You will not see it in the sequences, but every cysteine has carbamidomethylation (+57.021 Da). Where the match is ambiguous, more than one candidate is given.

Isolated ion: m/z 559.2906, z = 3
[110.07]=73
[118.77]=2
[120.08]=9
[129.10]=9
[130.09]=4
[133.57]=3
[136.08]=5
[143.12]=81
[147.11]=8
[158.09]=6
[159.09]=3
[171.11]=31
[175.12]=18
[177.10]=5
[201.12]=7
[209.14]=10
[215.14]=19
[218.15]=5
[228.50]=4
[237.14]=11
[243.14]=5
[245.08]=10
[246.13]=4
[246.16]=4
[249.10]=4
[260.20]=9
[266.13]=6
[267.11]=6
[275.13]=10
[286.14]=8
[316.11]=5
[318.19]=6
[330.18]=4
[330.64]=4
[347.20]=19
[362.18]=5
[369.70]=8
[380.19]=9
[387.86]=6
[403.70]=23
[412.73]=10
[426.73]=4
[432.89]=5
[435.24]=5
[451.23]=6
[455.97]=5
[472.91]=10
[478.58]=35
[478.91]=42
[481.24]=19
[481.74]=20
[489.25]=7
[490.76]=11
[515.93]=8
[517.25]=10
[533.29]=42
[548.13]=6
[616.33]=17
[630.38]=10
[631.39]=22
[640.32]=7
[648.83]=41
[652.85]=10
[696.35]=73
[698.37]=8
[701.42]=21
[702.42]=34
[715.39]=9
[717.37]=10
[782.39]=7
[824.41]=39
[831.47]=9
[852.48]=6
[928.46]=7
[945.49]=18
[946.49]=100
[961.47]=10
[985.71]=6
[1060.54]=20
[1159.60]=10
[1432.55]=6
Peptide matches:
1) LEHHVVHQYWTAR	high
Explained intensity: 54%
Cleavages seen: 11 of 12
Species: Homo sapiens
Order not shown by the fragments: L1-E2
Fragment assignments: y1 at 175.12, y2 at 246.16, y3 at 347.20, y4 at 533.29, y5 at 696.35, y6 at 824.41, y7 at 961.47, y7²⁺ at 481.24, y8 at 1060.54, y9 at 1159.60, y10²⁺ at 648.83, y10³⁺ at 432.89, y11²⁺ at 717.37, y11³⁺ at 478.58, b2 at 243.14, b3 at 380.19, b4 at 517.25, b5 at 616.33, b6 at 715.39, b7²⁺ at 426.73, b8²⁺ at 490.76, y1-NH3 at 158.09, y6-H2O²⁺ at 403.70, y10-NH3²⁺ at 640.32, b3-H2O at 362.18, a2 at 215.14, int. HV-CO at 209.14, int. HV at 237.14, int. EH-H2O at 249.10, int. HQ at 266.13, int. EH at 267.11, int. HH at 275.13, immonium H at 110.07, immonium Y at 136.08, immonium W at 159.09, y11³⁺ iso1 at 478.91, y7²⁺ iso1 at 481.74

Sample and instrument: Origin (species): Homo sapiens. Spectra were acquired by HCD fragmentation.